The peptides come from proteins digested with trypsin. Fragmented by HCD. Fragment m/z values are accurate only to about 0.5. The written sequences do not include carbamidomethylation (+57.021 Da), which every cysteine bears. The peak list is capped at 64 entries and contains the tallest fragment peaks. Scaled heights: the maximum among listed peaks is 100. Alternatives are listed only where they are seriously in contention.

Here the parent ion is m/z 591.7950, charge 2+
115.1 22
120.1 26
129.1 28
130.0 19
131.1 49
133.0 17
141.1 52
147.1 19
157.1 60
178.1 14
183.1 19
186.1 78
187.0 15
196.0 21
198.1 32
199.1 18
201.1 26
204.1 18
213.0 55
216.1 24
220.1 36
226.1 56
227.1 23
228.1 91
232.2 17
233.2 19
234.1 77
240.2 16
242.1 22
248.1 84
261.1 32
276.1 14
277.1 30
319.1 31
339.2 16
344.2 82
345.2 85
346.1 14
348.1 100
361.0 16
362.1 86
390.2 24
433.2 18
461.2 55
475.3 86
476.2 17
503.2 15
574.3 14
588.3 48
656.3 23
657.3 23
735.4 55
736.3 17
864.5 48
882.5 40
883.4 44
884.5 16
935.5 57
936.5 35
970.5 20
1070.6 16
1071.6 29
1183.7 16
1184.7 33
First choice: SCAEFLIQSK - 99%
Modified residues: only the fixed ones; Chemical formula: C51H83N13O17S; Precursor error: +0.3 ppm; Matched intensity: 34%; Cleavages seen: 8 of 9; Stretches of unproven order: S1-C2
Interpreted peaks: 362.1: y3, 475.3: y4, 248.1: b2, 234.1: y2, 935.5: y8, 735.4: y6, 864.5: y7, 588.3: y5, 220.1: a2, 936.5: y8 iso1, 319.1: b3, 129.1: y1-H2O, 120.1: Imm-F, 216.1: y2-H2O, 147.1: y1, 433.2: y7^2, 736.3: y6 iso1, 476.2: y4 iso1